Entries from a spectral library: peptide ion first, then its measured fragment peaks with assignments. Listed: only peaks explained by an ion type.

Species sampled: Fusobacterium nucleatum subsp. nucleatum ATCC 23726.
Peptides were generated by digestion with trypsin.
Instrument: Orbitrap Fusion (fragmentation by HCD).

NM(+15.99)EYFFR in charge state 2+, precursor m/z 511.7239
120.0811	16	imm. F
136.0763	14	imm. Y
175.1196	31	y1
198.0885	15	b2-CH4SO
245.0623	10	b2-NH3
262.0872	20	b2
305.1631	17	y2-NH3
322.1892	30	y2
327.1331	6	b3-CH4SO
452.2319	8	y3-NH3
469.2591	65	y3
615.3008	6	y4-NH3
632.3237	100	y4
743.3563	21	y5-H2O
761.3667	61	y5
ID confidence: 99%

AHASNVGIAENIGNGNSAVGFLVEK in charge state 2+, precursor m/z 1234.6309
181.1077	16	a2
209.1034	100	b2
229.1190	7	internal-VE
258.1458	19	y2-H2O
262.1310	8	b3-H2O
276.1565	24	y2
280.1412	62	b3
318.1816	22	internal-GFL
367.1720	15	b4
375.2232	27	y3
463.2042	19	b5-H2O
488.3109	28	y4
552.2887	12	a6
563.2657	12	b6-NH3
580.2898	55	b6
620.2775	9	b7-NH3
635.3810	8	y5
637.3076	35	b7
692.3989	49	y6
733.3569	10	b8-NH3
750.3917	42	b8
791.4677	23	y7
803.8821	11	b17^2
821.4105	25	b9
862.5017	10	y8
949.5380	11	y9
950.4865	22	b10
1064.5267	21	b11
1120.5796	11	y11
1177.5887	19	b12
1217.5956	8	b13-NH3
1291.6733	28	y13
1404.7444	9	y14
1718.8981	12	y17
1888.9406	11	y19
ID confidence: 99%